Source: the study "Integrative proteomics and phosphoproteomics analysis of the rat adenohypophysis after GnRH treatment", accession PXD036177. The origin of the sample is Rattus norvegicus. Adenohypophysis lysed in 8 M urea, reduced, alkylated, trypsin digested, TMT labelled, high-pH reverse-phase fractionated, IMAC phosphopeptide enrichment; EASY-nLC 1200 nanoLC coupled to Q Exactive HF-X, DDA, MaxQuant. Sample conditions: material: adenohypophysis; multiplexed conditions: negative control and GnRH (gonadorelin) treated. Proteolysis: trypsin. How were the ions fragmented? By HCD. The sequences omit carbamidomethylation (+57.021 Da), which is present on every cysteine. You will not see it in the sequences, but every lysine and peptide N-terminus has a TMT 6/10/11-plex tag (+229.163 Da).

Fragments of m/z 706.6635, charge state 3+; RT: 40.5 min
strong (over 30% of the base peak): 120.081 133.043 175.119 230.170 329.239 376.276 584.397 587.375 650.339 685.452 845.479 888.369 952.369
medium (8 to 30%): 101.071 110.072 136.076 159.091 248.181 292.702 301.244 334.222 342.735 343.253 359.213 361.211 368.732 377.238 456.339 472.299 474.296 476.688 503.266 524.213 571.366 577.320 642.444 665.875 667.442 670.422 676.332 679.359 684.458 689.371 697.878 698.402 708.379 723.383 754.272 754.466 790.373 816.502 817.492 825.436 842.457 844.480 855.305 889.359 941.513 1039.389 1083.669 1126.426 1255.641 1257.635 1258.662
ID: LLQTCFSSPTDDSM[+15.9949]DR (prob. 99%)
Modified residues: oxidation on M14 | Elemental formula: C84[13C]4H141N22[15N]O33S2 | Calculated monoisotopic mass: 2116.9608 Da | Precursor error: +3.7 ppm | Matched intensity: 42% | Order not fixed by the main ion series: S13-D15
Explained peaks: 101.071 immonium Q; 120.081 immonium F; 133.043 immonium C(cam); 175.119 y1; 230.170 intact tag; 343.253 b1; 456.339 b2; 476.688 y8++; 524.213 y4; 584.397 b3; 667.442 b4-H2O; 685.452 b4; 754.272 y6; 845.479 b5; 855.305 y7; 888.369 y15++; 952.369 y8; 1039.389 y9; 1126.426 y10